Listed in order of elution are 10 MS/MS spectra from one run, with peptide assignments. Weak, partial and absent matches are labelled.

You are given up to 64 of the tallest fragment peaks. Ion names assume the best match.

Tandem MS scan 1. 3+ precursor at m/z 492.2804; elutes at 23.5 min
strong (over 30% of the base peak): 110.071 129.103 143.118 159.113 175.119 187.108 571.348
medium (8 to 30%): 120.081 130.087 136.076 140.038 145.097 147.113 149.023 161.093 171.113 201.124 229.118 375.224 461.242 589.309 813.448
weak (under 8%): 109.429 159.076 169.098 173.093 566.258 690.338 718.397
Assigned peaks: no ion series assigned
Suggested sequence: none found

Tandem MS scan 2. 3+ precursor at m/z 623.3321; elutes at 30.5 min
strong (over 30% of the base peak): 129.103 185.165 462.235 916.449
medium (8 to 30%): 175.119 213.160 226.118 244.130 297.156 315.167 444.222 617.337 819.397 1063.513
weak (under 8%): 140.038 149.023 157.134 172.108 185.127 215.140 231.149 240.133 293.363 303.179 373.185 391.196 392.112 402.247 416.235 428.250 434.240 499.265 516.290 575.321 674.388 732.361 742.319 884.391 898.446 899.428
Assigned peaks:
- y1+ +R, 175.12
- y4+ +PDG, 444.22
- y6++ +GK, 315.17
- y9+ +RYD, 1063.51
- b2+ +IA, 185.13
- a2+, 157.13
- prec-H2O+++, 617.34
Suggested sequence: IAYSITRRYDGKPDGR
Posterior probability: 35%
Alternative assignments: something else [65%]

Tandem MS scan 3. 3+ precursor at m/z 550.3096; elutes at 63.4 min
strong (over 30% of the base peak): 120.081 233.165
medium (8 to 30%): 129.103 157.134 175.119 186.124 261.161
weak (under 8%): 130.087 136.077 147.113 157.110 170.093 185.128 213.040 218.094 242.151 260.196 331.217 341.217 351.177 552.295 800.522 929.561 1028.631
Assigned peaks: no ion series assigned
Suggested sequence: no reliable match

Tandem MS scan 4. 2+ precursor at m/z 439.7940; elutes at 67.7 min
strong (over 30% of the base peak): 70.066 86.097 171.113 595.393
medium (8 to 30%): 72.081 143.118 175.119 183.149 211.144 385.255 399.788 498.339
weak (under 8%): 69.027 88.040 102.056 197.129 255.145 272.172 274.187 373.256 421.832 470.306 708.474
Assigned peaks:
- y1+ +R, 175.12
- y2+ +P, 272.17
- y3+ +L, 385.26
- y4+ +L, 498.34
- y5+ +P, 595.39
- y6+ +I, 708.47
- b2+ +VA, 171.11
- y2-NH3+, 255.15
- a2+, 143.12
- internal IP-CO, 183.15
- internal IP, 211.14
- imm. P, 70.07
- imm. V, 72.08
- imm. L/I, 86.10
Suggested sequence: VAIPLLPR
Posterior probability: 85%
Alternative assignments: GLLPLLPR [5%]
More than one sequence is compatible with the scan.

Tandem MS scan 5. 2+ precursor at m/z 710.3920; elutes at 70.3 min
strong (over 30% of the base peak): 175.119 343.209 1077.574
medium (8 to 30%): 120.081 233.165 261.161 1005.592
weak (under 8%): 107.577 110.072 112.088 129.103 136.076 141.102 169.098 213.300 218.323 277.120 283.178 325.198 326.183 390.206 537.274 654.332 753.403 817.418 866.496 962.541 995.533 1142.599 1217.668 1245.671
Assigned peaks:
- y1+ +R, 175.12
- y3+ +PA, 343.21
- b2+ +FI, 261.16
- b4+ +FE, 537.27
- b8+, 962.54
- b9+ +D, 1077.57
- b11+ +PA, 1245.67
- y3-H2O+, 325.20
- y3-NH3+, 326.18
- y6-NH3+, 654.33
- y7-NH3+, 753.40
- y8-NH3+, 866.50
- y9-NH3+, 995.53
- y10-NH3+, 1142.60
- a2+, 233.17
- a11+, 1217.67
- internal PA-CO, 141.10
- internal PA, 169.10
- internal FE, 277.12
- internal IFE, 390.21
- imm. R-NH3, 112.09
- imm. F, 120.08
Suggested sequence: FIFELVGRDPAR
Posterior probability: 90%

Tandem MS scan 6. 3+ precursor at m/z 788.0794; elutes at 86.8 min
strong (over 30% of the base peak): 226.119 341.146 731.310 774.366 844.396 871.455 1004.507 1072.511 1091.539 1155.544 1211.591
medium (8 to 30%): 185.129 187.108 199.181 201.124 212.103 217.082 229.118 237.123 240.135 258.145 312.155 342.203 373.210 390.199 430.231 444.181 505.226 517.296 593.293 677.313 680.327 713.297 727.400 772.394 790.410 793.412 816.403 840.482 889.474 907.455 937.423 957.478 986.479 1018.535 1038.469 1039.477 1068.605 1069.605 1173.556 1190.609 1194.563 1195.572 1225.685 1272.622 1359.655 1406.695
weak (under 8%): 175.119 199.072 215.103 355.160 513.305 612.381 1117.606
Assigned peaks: no ion series assigned
Suggested sequence: no peptide assigned
Some peaks fit a peptide that may have been co-isolated: RGDDWTILDTVSPNLSYGPEK/3 at m/z 788.38, with y3+ 373.21, y4+ 430.23, b4+ 444.18, y5+ 593.29, y6+ 680.33, b6+ 731.31, y7+ 793.41, b7+ 844.40, y8+ 907.46, b8+ 957.48, y9+ 1004.51, b9+ 1072.51, y10+ 1091.54, b10+ 1173.56, y11+ 1190.61, b11+ 1272.62, b12+ 1359.66

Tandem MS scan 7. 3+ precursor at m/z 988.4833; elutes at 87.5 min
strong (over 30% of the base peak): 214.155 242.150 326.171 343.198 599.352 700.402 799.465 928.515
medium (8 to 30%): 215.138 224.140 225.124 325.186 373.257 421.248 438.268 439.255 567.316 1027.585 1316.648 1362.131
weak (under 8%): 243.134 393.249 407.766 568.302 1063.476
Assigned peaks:
- y3+ +VVR, 373.26
- y5+ +PE, 599.35
- y6+ +T, 700.40
- y7+ +V, 799.47
- y8+ +E, 928.52
- y9+ +V, 1027.59
- y11+ +EC[Carbamidomethyl], 1316.65
- b2+ +QL, 242.15
- b3+ +T, 343.20
- b2-H2O+, 224.14
- b2-NH3+, 225.12
- b3-H2O+, 325.19
- b3-NH3+, 326.17
- b4-H2O+, 438.27
- b4-NH3+, 439.26
- b5-H2O+, 567.32
- b5-NH3+, 568.30
- a2+, 214.16
- internal LT, 215.14
- internal LE, 243.13
Suggested sequence: QLTLEESLEFARDDEC[Carbamidomethyl]VEVTPEVVR
Posterior probability: 90%

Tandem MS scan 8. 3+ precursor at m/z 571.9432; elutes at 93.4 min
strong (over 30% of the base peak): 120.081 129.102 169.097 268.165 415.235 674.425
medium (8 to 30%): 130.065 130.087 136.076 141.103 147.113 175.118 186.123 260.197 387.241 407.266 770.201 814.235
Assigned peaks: no ion series assigned
Suggested sequence: unknown

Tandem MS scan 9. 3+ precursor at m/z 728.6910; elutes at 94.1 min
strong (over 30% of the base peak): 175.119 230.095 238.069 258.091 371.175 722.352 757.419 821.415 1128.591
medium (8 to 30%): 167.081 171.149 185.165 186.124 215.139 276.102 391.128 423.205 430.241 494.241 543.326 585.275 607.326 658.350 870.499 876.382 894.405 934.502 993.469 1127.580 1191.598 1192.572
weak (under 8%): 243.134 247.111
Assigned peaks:
- y1+ +R, 175.12
- y3+ +TM[Oxidation], 423.21
- y4+ +A, 494.24
- y5+ +L, 607.33
- y6+ +D, 722.35
- y7+ +V, 821.42
- y8+ +I, 934.50
- y10+ +PC[Carbamidomethyl], 1191.60
- b8+, 894.41
- b9+ +V, 993.47
- y4-CH4SO+, 430.24
- y5-CH4SO+, 543.33
- y6-CH4SO+, 658.35
- y7-CH4SO+, 757.42
- b8-H2O+, 876.38
- a2+, 171.15
- internal PC[Carbamidomethyl]I, 371.18
- internal M[Oxidation]QD, 391.13
- internal PC[Carbamidomethyl]IVD, 585.28
Suggested sequence: VVM[Oxidation]QDFTGVPC[Carbamidomethyl]IVDLATM[Oxidation]R
Posterior probability: 99%

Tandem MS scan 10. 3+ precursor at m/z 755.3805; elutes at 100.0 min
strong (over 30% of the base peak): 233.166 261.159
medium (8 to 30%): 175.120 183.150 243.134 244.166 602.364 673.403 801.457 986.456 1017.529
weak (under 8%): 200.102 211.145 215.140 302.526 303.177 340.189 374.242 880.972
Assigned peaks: no ion series assigned
Suggested sequence: unidentified

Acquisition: Sample from Microbacterium sp. The sample: strain: HG3. The proteins had been digested by trypsin. Spectra were acquired on Q Exactive HF.